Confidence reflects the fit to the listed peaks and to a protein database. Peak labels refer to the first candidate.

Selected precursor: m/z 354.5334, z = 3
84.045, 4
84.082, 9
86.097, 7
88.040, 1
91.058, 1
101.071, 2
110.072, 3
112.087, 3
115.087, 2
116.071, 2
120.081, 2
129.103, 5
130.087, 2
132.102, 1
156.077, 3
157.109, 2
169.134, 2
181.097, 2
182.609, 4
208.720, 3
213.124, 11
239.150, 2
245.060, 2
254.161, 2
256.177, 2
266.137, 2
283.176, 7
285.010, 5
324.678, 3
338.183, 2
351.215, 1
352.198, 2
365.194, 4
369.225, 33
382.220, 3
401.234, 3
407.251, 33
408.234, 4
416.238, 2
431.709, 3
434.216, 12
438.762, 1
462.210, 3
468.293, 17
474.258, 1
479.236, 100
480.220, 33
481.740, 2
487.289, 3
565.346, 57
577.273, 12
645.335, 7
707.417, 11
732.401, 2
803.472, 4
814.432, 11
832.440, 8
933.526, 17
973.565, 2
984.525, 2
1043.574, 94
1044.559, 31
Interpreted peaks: 116.071 is y(1) +P, 213.124 is y(2) +P, 369.225 is y(3) +R, 468.293 is y(4) +V, 565.346 is y(5) +P, 283.176 is y(5)++, 933.526 is y(8) +PRD, 382.220 is b(3) +QPR, 351.215 is y(3)-H2O, 352.198 is y(3)-NH3, 365.194 is b(3)-NH3, 182.609 is b(3)-H2O++, 479.236 is b(4)-H2O, 480.220 is b(4)-NH3, 577.273 is b(5)-NH3, 338.183 is b(6)-H2O++, 832.440 is b(7)-NH3, 416.238 is b(7)-H2O++, 101.071 is a(1), 254.161 is int. PR, 256.177 is int. VR, 84.045 is Imm-Q-NH3, 88.040 is Imm-D, 112.087 is Imm-R-NH3
Potential peptides:
- QPRDPVRPP (confidence 99%)
Formula: C46H76N16O13; Share of listed intensity explained: 54%; Backbone bonds with an ion: 7 of 8; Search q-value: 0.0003; Taxon: Homo sapiens

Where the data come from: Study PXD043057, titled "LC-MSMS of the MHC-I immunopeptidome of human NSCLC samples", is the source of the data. The sample was obtained from Homo sapiens. The sample: material: lung tumor tissue; clinical group: non-small cell lung carcinoma; extract: MHC class I immunoprecipitation (W6/32), eluted peptides. Undigested sample; no protease applied. Acquisition was done on orbitrap.